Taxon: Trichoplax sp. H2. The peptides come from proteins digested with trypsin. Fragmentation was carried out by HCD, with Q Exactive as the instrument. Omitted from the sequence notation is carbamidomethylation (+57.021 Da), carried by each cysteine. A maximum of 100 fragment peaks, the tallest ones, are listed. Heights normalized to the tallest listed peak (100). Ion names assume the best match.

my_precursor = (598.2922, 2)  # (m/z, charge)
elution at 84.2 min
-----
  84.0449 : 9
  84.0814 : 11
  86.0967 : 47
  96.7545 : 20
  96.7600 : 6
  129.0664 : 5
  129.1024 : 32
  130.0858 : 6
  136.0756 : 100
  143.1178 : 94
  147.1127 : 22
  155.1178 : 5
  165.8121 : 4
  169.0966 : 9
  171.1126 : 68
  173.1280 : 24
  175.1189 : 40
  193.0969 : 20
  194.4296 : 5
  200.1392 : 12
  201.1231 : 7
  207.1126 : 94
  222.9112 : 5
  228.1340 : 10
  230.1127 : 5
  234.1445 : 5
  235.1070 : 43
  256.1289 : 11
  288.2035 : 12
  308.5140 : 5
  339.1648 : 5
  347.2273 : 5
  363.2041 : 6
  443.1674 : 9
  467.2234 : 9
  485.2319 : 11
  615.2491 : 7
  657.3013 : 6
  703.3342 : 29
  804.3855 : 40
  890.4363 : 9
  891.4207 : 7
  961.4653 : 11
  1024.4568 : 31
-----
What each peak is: imm(K-NH3) at 84.0814 | imm(L/I) at 86.0967 | y1-H2O at 129.1024 | y1-NH3 at 130.0858 | imm(Y) at 136.0756 | y1 at 147.1127 | a2 at 207.1126 | y2 at 234.1445 | b2 at 235.1070 | y3 at 347.2273 | y8 at 890.4363 | y9 at 961.4653
Best hit: AYAGSDFHISK (0.98)
Chemical formula: C54H78N14O17
Precursor error: +2.4 ppm
Explained intensity: 42%
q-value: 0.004
Measured neutral mass: 1194.570 Da
Order not fixed by the main ion series: A1-Y2, G4-H8